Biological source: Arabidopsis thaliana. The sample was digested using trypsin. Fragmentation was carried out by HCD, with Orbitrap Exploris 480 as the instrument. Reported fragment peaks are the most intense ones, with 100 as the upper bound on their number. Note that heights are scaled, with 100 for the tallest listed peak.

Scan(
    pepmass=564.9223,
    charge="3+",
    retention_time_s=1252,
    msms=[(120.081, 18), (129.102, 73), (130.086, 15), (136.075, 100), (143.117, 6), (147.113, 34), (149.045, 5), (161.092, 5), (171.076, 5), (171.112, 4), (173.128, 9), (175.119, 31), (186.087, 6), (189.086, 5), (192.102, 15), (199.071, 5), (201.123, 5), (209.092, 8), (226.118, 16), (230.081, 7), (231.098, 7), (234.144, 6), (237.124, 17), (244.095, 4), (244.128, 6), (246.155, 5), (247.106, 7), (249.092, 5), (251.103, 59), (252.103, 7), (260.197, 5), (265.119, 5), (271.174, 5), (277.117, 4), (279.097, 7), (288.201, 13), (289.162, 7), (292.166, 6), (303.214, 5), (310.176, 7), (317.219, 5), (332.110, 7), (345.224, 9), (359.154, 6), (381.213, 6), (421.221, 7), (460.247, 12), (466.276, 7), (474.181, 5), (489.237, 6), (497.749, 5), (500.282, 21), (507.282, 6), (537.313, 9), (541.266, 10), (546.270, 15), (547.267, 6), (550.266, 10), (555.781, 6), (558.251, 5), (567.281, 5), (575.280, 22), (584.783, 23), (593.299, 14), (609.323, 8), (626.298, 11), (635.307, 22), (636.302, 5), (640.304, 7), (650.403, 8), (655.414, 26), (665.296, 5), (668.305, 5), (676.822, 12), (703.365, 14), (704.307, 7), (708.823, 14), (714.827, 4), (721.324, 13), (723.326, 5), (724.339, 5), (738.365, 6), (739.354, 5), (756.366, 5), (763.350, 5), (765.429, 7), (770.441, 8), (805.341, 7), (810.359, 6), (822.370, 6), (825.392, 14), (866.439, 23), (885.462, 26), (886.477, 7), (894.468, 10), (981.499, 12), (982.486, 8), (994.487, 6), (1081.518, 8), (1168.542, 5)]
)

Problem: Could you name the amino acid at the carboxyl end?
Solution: K = lysine.

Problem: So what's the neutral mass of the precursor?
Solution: The calculation (m/z − 1.00728) × 3 returns 1691.745 Da.

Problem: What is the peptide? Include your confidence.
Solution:
1. RYTENGM(ox)SEDLAYK	99%

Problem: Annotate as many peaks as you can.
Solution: 136.08 = Imm-Y, 129.10 = y(1)-18, 147.11 = y(1), 130.09 = y(1)-17, 825.39 = y(7), 721.32 = b(6), 550.27 = b(4), 609.32 = y(5), 332.11 = SED internal, 310.18 = y(2), 421.22 = b(3), 381.21 = y(3), 738.37 = y(6), 292.17 = y(2)-18
Looks chimeric with: DKDDPQLGIK (2+), giving 244.13 = b(2), 260.20 = y(2), 317.22 = y(3), 359.15 = b(3), 474.18 = b(4), 655.41 = y(6), 770.44 = y(7), 885.46 = y(8), 982.49 = b(9)